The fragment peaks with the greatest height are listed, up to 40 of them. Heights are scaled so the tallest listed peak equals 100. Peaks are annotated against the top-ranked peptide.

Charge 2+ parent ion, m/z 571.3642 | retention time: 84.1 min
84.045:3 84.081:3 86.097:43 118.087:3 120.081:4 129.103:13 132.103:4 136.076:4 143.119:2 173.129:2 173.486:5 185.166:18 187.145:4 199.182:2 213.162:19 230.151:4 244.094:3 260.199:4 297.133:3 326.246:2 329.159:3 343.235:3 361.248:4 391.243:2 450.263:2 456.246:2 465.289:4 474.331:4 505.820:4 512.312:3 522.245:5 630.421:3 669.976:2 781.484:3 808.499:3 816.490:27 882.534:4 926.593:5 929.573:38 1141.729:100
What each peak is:
y1 +L 132.10
y2 +K 260.20
y3 +T 361.25
y4 +L 474.33
y6 +GV 630.42
y8 +GE 816.49
y9 +I 929.57
y9++ 465.29
b2 +VL 213.16
b3 +I 326.25
b5 +GE 512.31
b8 +GVL 781.48
b9 +T 882.53
b10++ +K 505.82
y3-H2O 343.24
a2 185.17
parent 1141.73
internal TK 230.15
internal GEG 244.09
E-H2O immonium 84.05
K-NH3 immonium 84.08
L/I immonium 86.10
ID: VLIGEGVLTKL
Match confidence: confident, 99%
Modified residues: none; Chemical formula: C53H96N12O15; Calculated monoisotopic mass: 1140.7118 Da; Share of listed intensity explained: 82%; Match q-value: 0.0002; Organism: Homo sapiens

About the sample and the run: Source species: Homo sapiens. Digestion: none; peptides measured without protease treatment. Source instrument: Orbitrap Fusion.